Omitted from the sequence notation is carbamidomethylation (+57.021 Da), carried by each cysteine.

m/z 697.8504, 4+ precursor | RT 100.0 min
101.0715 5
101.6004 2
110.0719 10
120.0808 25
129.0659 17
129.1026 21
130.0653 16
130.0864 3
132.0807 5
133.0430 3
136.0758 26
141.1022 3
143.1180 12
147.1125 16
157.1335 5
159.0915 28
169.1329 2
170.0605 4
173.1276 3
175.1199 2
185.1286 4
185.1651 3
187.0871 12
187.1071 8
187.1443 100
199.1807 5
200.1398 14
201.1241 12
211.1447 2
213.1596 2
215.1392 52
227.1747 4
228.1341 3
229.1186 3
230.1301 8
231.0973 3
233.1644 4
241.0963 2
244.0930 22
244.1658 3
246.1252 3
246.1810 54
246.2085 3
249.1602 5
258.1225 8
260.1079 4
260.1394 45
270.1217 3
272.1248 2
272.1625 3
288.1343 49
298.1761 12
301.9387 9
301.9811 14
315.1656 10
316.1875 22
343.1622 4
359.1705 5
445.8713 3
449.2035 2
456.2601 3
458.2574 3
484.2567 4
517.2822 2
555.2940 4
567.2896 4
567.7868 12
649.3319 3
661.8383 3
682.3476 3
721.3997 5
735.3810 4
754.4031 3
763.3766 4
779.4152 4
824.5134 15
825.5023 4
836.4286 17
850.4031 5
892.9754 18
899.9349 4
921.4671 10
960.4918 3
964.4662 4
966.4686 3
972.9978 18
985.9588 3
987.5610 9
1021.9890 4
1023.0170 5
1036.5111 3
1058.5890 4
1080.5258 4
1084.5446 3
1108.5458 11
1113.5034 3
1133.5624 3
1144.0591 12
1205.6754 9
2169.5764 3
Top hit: TLTWAGDVCLDDVHFAYPLRPDVK [very strong]
Mods: only the fixed ones
Molecular formula: C127H190N32O37S
Precursor mass error: +1.2 ppm
Share of listed intensity explained: 72%
Bonds covered: 15 of 23
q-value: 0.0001
Measured neutral mass: 2787.372 Da
Fragment annotation:
y1 147.1125
y2 246.1810
y4 458.2574
y7 824.5134
y8 987.5610
y9 1058.5890
y10 1205.6754
y12 2+ 721.3997
y14 2+ 836.4286
y15 2+ 892.9754
y16 2+ 972.9978
y19 2+ 1108.5458
y20 2+ 1144.0591
b2 215.1392
b3 316.1875
y1-H2O 129.1026
y1-NH3 130.0864
y16-NH3 2+ 964.4662
b3-H2O 298.1761
b4-H2O 484.2567
b5-H2O 555.2940
a2 187.1443
internal-AG-CO 101.0715
internal-AG 129.0659
internal-LD-CO 201.1241
internal-PL 211.1447
internal-LD 229.1186
internal-WA-CO 230.1301
internal-AGD 244.0930
internal-WA 258.1225
internal-VC 260.1079
internal-TW-CO 260.1394
internal-TW-H2O 270.1217
internal-GDV 272.1248
internal-TW 288.1343
internal-AGDV 343.1622
internal-TWA 359.1705
H immonium 110.0719
F immonium 120.0808
C(cam) immonium 133.0430
Y immonium 136.0758
W immonium 159.0915

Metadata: Species: Arabidopsis thaliana. Sample conditions: strain: Columbia-0; genotype: wild type. Proteolysis: trypsin. Instrument: Q Exactive HF (fragmentation by HCD).